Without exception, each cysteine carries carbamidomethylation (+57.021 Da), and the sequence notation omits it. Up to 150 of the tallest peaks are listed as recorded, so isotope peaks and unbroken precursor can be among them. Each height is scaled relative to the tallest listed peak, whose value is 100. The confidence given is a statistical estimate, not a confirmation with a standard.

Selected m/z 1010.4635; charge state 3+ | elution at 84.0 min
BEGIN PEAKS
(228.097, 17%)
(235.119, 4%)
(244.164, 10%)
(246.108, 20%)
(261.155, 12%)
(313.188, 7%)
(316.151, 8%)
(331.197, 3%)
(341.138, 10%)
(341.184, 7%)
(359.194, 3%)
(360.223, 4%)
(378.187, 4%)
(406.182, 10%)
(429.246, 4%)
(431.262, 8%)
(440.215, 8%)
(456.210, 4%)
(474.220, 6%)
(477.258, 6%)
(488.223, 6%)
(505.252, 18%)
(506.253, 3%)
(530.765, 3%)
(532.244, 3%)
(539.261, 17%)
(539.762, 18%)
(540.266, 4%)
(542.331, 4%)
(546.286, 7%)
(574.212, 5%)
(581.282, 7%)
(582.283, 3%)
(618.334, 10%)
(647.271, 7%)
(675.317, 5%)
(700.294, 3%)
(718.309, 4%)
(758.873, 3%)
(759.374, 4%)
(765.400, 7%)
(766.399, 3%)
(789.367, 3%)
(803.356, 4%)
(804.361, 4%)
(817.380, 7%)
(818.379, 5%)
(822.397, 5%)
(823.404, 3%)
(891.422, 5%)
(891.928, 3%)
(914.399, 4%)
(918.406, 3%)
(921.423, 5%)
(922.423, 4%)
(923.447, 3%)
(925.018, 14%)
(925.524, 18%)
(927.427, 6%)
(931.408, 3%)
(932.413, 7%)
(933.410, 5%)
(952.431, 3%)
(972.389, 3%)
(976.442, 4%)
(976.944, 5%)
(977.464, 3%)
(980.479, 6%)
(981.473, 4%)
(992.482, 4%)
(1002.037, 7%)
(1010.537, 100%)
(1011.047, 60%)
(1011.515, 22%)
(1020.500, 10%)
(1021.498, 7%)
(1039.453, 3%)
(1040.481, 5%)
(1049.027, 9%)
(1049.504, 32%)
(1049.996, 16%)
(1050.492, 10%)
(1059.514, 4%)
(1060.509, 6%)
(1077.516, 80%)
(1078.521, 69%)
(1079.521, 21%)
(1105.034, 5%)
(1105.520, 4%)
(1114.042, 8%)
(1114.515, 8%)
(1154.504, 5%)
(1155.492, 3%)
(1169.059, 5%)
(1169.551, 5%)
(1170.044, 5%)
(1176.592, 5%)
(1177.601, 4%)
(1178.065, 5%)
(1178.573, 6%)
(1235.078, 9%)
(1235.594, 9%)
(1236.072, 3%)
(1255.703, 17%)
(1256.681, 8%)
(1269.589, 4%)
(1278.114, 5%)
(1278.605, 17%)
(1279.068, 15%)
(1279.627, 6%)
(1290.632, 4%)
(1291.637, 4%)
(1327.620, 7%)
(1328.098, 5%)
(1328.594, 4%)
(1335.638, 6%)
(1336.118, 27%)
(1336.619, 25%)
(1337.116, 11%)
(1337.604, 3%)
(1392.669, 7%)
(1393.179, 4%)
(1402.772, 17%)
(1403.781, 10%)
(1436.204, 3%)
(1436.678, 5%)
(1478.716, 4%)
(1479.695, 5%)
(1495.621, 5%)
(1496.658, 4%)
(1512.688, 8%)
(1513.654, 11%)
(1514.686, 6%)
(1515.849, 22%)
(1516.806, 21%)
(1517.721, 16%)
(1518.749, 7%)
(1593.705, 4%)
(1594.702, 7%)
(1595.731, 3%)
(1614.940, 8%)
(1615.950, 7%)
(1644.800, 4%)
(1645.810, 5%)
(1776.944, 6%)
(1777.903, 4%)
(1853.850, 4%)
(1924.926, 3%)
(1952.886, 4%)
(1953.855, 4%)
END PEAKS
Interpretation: SASIDSNQEPFAHGAPEN(deam)VPGTFEDAVNK
Estimated probability: 80%
Lower-ranked matches: none of these, 20%
Observed mass: 3028.369 Da
Fragment annotation: y2 (261.155), y3 (360.223), y4 (431.262), y5 (546.286), y7 (822.397), y8 (923.447), y9 (980.479), y10 (1077.516), y10^2 (539.261), y11 (1176.592), y12 (1291.637), y14 (1517.721), y14^2 (759.374), y16 (1645.810), y18 (1853.850), y18^2 (927.427), y20^2 (1049.504), y21^2 (1114.042), y22^2 (1178.065), y23^2 (1235.078), y24^2 (1278.605), y25^2 (1336.118), y26^2 (1392.669), b3 (246.108), b4 (359.194), b5 (474.220), b8 (803.356), b9 (932.413), b15 (1512.688), b19 (1952.886), b19^2 (976.944), y10-H2O (1059.514), y10-NH3 (1060.509), y19-NH3^2 (992.482), y20-H2O^2 (1040.481), y21-H2O^2 (1105.034), y21-NH3^2 (1105.520), y22-H2O^2 (1169.059), y24-H2O^2 (1269.589), b3-H2O (228.097), b4-H2O (341.184), b5-H2O (456.210), b9-H2O (914.399), b15-NH3 (1495.621), b18-H2O^2 (918.406), a4 (331.197), internal SID (316.151), internal PGTFE (532.244), internal PFAHGA (581.282), internal PGTFED (647.271), y10^2+i (539.762), y10^2+2i (540.266), internal PFAHGA+i (582.283), y7+i (823.404), b9+i (933.410), y10+i (1078.521), y10+2i (1079.521), y22-H2O^2+i (1169.551), y22-H2O^2+2i (1170.044), y11+i (1177.601), y22^2+i (1178.573), y25^2+i (1336.619), y25^2+2i (1337.116), y26^2+i (1393.179)

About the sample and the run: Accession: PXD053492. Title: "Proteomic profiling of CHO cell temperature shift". The specimen is from Cricetulus griseus. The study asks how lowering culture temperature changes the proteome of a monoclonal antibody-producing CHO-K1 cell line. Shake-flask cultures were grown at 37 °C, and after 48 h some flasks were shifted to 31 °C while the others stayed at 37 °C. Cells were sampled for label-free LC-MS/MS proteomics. Conditions of this sample: strain: CHO-K1 (monoclonal antibody producing); material: cells; medium: SFM-II; treatment: temperature shift to 31 °C. The protease used was trypsin. Instrument used: Orbitrap Eclipse. Fragmentation used: HCD.